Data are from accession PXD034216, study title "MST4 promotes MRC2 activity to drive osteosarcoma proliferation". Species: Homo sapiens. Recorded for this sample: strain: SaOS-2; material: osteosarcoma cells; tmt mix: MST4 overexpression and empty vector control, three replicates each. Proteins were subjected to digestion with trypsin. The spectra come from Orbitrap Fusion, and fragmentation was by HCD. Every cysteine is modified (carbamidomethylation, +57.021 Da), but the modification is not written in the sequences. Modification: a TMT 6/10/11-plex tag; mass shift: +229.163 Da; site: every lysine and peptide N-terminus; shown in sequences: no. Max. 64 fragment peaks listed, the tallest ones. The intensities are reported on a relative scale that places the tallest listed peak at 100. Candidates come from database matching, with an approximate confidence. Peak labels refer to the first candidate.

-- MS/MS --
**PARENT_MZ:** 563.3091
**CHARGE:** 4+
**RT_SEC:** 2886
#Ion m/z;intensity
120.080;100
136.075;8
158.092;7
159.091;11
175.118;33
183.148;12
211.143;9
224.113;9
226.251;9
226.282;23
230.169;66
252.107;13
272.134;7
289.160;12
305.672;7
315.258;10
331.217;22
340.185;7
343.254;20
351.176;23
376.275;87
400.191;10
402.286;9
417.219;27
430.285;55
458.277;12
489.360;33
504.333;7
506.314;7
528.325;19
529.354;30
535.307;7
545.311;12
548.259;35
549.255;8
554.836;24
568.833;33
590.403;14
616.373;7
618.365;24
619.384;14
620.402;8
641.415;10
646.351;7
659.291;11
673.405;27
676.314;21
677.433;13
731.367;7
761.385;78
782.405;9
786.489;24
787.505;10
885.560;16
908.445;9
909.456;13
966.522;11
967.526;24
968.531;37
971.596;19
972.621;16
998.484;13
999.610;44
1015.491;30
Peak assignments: 175.118 -> y1 +R, 289.160 -> y2 +N, 417.219 -> y3 +Q, 548.259 -> y4 +M, 676.314 -> y5 +Q, 1015.491 -> y8 +PLE, 331.217 -> b1 +T, 430.285 -> b2 +V, 529.354 -> b3 +V, 673.405 -> b5 +SG, 786.489 -> b6 +L, 885.560 -> b7 +V, 999.610 -> b8 +N, 568.833 -> b9++ +H, 618.365 -> b10++ +V, 158.092 -> y1-NH3, 272.134 -> y2-NH3, 400.191 -> y3-NH3, 659.291 -> y5-NH3, 402.286 -> a2, 340.185 -> internal PLE, 351.176 -> internal VNH, 230.169 -> tag ion
Peptide call: TVVSGLVNHVPLEQMQNR
Confidence in the match: 99%
Mods: only the fixed ones
Explained intensity: 43%
Backbone bonds with an ion: 14 of 17
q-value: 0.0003
Protein: Aminoacyl tRNA synthase complex-interacting multifunctional protein 1 (AIMP1, Q12904)
Location: 188-205
Organism: Homo sapiens
Observed mass: 2249.207 Da
Residues the ladder does not order: S4-G5, P11-E13